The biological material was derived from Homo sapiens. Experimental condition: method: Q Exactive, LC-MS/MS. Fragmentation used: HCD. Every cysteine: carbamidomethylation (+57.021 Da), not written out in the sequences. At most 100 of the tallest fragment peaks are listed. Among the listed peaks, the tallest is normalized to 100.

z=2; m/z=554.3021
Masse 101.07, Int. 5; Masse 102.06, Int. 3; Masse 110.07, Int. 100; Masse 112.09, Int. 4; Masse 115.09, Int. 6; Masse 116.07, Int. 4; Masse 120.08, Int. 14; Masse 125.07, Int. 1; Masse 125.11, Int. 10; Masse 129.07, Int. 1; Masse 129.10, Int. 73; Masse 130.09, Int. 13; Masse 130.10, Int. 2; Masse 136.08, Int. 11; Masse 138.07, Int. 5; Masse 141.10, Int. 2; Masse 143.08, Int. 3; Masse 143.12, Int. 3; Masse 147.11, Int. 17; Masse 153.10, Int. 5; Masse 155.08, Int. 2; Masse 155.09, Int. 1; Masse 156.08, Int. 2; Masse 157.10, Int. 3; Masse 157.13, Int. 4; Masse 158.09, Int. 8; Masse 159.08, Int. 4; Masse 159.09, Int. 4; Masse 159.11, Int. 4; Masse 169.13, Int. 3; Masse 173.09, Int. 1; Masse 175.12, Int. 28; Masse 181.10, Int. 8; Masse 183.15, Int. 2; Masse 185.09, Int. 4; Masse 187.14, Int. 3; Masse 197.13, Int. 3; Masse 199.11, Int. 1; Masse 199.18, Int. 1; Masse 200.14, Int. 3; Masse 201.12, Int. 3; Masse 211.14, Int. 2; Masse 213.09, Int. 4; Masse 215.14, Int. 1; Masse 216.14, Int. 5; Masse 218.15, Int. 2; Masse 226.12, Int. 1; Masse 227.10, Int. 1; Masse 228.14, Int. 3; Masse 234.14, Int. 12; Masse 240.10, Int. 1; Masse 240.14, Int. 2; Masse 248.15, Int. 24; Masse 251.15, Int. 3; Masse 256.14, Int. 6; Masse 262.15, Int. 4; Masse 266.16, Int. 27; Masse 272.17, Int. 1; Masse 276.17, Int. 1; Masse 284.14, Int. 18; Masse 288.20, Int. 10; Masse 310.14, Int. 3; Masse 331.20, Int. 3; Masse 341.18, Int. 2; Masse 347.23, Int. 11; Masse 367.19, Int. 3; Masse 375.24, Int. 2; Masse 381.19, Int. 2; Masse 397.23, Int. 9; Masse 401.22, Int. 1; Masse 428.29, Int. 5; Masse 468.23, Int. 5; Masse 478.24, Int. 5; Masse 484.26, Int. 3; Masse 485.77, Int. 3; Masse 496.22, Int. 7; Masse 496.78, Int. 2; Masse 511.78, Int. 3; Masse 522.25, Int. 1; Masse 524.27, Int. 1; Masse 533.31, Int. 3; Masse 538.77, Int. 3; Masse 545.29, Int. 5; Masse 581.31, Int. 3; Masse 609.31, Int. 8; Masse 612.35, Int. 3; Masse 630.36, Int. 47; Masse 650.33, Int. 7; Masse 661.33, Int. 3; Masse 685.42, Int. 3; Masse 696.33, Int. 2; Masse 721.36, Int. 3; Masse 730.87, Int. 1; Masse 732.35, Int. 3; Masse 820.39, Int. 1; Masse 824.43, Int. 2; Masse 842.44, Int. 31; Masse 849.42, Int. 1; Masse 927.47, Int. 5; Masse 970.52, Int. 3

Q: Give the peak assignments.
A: 147.11 = y1 | 234.14 = y2 | 347.23 = y3 | 533.31 = y4 | 630.36 = y5 | 842.44 = y7 | 485.77 = y8++ | 266.16 = b2 | 478.24 = b4 | 381.19 = b6++ | 129.10 = y1-H2O | 130.09 = y1-NH3 | 216.14 = y2-H2O | 612.35 = y5-H2O | 824.43 = y7-H2O | 248.15 = b2-H2O | 185.09 = int(PD-CO) | 201.12 = int(LS) | 213.09 = int(PD) | 256.14 = int(PW-CO) | 284.14 = int(PW) | 310.14 = int(PDP) | 341.18 = int(KPD) | 397.23 = int(PWL) | 484.26 = int(PWLS) | 496.22 = int(PDPW) | 609.31 = int(PDPWL) | 110.07 = immonium H | 159.09 = immonium W

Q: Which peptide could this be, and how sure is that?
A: HKPDPWLSK, 99%

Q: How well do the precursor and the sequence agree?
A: Referenced to the computed m/z of 554.3009, the error is +2.1 ppm.

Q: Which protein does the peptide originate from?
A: Peroxisomal bifunctional enzyme (EHHADH, Q08426), residues 590 to 598.

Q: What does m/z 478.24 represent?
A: The signal at m/z 478.24 corresponds to b4, namely the first 4 residues (HKPD), charge 1+.